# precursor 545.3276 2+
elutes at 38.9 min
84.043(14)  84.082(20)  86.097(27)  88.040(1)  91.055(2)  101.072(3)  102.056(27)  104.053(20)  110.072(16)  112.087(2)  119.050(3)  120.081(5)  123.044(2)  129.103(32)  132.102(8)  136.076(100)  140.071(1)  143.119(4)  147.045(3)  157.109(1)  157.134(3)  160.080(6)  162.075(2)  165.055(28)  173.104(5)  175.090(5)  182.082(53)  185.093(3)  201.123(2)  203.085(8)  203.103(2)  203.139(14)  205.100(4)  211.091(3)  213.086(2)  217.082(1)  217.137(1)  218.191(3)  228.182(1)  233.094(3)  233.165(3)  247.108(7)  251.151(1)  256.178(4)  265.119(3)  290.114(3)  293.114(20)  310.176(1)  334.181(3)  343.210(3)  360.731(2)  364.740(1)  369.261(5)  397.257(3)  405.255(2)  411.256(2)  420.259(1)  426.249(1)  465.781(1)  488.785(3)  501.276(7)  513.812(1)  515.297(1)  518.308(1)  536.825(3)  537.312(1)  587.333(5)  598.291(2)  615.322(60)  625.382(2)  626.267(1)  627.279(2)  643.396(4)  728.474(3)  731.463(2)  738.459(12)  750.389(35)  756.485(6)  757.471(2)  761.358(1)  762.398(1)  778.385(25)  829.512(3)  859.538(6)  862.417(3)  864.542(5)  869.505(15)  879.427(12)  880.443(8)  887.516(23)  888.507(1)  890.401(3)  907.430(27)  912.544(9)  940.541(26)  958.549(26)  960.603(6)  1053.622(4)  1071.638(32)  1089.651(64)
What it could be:
1. ETKRKLMAL (prob. 0.99)
Modifications: none
Cleavages seen: 7 of 8
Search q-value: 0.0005
From protein: Microtubule-actin cross-linking factor 1, isoforms 6/7 (MACF1, O94854)
Organism: Homo sapiens
Neutral mass: 1088.641 Da
Interpreted peaks: 84.043 imm E-H2O, 84.082 imm K-NH3, 86.097 imm L/I, 102.056 a1, 104.053 imm M, 112.087 imm R-NH3, 132.102 y1, 203.103 a2, 203.139 y2, 213.086 b2-H2O, 334.181 y3, 515.297 b4, 625.382 b5-H2O, 643.396 b5, 731.463 y6, 738.459 b6-H2O, 756.485 b6, 869.505 b7-H2O, 887.516 b7, 940.541 b8-H2O, 958.549 b8, 960.603 y8, 1089.651 p

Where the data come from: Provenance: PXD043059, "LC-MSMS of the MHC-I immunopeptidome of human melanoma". The biological material was derived from Homo sapiens. The sample: extract: MHC class I immunoprecipitated peptides. The samples were not digested with a protease. Data acquired on orbitrap.